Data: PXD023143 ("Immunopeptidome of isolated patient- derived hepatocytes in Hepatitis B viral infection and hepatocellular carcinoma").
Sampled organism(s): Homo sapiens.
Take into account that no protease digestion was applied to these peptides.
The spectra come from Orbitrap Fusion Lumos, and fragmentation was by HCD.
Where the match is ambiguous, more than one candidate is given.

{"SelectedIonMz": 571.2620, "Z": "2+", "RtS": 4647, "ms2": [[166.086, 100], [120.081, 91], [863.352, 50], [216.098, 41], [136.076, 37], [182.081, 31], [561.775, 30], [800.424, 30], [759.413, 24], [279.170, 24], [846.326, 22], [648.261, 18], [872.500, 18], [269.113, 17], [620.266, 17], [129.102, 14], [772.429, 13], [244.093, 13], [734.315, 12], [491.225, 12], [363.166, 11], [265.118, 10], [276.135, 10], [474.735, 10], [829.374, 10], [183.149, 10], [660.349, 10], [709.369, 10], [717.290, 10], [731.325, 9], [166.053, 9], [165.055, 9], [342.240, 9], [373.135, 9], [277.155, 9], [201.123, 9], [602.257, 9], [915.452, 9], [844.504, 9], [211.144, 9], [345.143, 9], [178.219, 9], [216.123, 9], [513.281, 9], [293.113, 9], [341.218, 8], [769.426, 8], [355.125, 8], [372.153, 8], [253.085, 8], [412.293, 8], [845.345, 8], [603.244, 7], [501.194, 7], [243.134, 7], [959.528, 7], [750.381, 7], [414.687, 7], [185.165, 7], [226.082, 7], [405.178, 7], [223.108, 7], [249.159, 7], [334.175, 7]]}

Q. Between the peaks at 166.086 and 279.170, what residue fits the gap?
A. The two peaks differ by 113.084; this matches leucine or isoleucine (L/I), residue mass 113.084.

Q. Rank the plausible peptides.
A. SQFQENELF
Confidence: 99%

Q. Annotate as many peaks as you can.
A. immonium F at 120.081, y1 at 166.086, b2 at 216.098, internal-EN-18 at 226.082, internal-EL at 243.134, internal-EN at 244.093, internal-QF at 276.135, y2 at 279.170, internal-ENE-18 at 355.125, b3 at 363.166, internal-QEN at 372.153, internal-ENE at 373.135, internal-FQE at 405.178, b4 at 491.225, internal-QENE at 501.194, b5-18 at 602.257, b5-17 at 603.244, b5 at 620.266, b6-17 at 717.290, b6 at 734.315, b7-18 at 845.345, b7-17 at 846.326, b7 at 863.352